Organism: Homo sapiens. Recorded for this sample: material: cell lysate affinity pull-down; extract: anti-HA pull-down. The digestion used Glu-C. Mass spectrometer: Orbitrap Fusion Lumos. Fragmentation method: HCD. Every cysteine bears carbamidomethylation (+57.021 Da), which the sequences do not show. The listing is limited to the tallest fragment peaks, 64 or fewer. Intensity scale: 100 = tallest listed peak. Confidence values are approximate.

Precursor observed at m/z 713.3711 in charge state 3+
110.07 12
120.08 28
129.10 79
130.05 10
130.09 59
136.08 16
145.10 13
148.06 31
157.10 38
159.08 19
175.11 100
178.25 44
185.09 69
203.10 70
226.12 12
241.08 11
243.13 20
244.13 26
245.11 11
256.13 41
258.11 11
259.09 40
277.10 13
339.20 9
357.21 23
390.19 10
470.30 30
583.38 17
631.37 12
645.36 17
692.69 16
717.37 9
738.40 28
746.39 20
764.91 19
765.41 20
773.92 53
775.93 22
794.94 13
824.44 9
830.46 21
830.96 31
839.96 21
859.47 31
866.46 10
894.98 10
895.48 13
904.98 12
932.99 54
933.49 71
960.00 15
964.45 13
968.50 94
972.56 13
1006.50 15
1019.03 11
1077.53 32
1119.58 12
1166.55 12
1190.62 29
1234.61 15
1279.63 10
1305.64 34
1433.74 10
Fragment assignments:
mz,ion
148.06,y1
277.10,y2
390.19,y3
631.37,y5
746.39,y6
859.47,y7
972.56,y8
775.93,y13++
839.96,y14++
932.99,y16++
968.50,y17++
1019.03,y18++
203.10,b2
1166.55,b11
1279.63,b12
130.05,y1-H2O
259.09,y2-H2O
830.96,y14-H2O++
960.00,y17-NH3++
185.09,b2-H2O
256.13,b3-H2O
175.11,a2
243.13,internal IE
244.13,internal DK
258.11,internal EQ
357.21,internal LDK
470.30,internal ILDK
120.08,immonium F
933.49,y16++ iso1
Putative IDs:
  TTAGEQSTRSFILDKIIEE	0.99
Monoisotopic mass: 2137.0903 Da
Precursor mass error: +0.6 ppm
Explained intensity: 56%
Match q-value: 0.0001
Protein: Guanine nucleotide-binding protein-like 3 (GNL3, Q9BVP2)
Residues: 520-538
Protein's organism: Homo sapiens
Residues whose order the peaks leave open: G4-E5, S7-F11, K15-I16